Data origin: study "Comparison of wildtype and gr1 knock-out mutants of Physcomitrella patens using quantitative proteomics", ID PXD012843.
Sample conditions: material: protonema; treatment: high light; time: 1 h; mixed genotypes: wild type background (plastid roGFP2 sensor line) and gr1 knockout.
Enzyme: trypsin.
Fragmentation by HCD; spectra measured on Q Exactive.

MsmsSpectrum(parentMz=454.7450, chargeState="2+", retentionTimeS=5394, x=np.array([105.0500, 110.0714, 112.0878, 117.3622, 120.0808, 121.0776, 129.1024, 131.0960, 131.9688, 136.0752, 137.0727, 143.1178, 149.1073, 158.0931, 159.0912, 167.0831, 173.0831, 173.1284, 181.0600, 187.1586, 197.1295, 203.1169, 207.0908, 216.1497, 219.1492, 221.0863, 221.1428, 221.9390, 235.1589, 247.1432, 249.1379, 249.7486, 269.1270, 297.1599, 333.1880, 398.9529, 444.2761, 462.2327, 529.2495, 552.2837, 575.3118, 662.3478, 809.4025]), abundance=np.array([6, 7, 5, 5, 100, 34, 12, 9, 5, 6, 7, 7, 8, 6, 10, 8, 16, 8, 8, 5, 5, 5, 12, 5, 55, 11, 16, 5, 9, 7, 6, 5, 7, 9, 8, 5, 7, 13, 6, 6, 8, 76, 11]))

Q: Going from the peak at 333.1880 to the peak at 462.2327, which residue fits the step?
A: The separation is 129.0447, consistent with glutamate (E) at residue mass 129.0426.

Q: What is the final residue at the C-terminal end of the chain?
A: Arginine, i.e. R.

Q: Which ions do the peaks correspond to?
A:
333.1880,y_3 +TGR
462.2327,y_4 +E
575.3118,y_5 +L
662.3478,y_6 +S
809.4025,y_7 +F
247.1432,b_2 +VF
158.0931,y_1-NH3
219.1492,a_2
112.0878,imm R-NH3
120.0808,imm F

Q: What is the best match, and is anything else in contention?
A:
1) VFSLETGR (high, 99%)

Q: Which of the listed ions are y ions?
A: y3, y4, y5, y6 and y7.

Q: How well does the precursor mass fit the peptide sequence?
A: From the calculated m/z, 454.7454, an error of -1.0 ppm follows.